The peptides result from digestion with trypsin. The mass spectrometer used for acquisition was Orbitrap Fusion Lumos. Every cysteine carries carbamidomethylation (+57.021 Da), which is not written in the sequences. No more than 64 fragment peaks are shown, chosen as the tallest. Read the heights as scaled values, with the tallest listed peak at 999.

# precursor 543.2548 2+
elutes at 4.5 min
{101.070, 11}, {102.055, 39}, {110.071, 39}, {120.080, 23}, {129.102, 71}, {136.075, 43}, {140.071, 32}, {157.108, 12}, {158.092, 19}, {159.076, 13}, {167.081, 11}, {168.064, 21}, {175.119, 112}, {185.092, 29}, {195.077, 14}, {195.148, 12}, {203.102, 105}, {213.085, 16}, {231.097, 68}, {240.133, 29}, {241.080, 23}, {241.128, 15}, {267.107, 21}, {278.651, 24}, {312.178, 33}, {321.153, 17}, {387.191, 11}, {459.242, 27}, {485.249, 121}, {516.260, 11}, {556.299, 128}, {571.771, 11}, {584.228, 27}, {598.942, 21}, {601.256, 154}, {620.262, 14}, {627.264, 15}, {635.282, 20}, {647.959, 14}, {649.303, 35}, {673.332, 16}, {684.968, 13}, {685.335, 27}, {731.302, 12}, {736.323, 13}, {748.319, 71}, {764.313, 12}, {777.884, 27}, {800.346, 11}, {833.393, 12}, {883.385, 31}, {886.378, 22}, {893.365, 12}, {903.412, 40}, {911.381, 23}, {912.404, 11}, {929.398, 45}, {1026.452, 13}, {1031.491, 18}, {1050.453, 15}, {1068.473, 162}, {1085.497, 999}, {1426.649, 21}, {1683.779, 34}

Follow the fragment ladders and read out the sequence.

Precursor m/z = 543.2548, charge = 2+, neutral mass = 1084.495 Da.

We read the y series from the C-terminus, starting from water plus a proton (19.018):
y1 175.119: +156.101 = R
y3 485.249: +310.130 = tentatively F + Y, order unknown
y(n) 800.346: +315.097 = unidentified residues
y(n) 929.398: +129.052 = E
How far from the last y ion to MH+? 156.10 = R

Beginning at a proton (1.007), read the b ions from the N-terminus:
b(n) 601.256: +600.249 = unidentified residues
b(n) 748.319: +147.063 = F
b(n) 911.381: +163.062 = Y
What is left from the last b ion to MH+ less water: 156.11 = R

Sequence with mass gaps: RE[gap 315.097]FYR.

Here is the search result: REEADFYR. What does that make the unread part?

The gap of 315.097 is EAD, calculated 315.107.
Calculated mass 1084.494 Da; observed 1084.495 Da.

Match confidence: confident
Explained peaks:
102.055	immonium E
120.080	immonium F
136.075	immonium Y
157.108	y1-18
158.092	y1-17
175.119	y1
321.153	y2-17
485.249	y3
584.228	b5-17
601.256	b5
731.302	b6-17
748.319	b6
800.346	y6
911.381	b7
929.398	y7
1085.497	p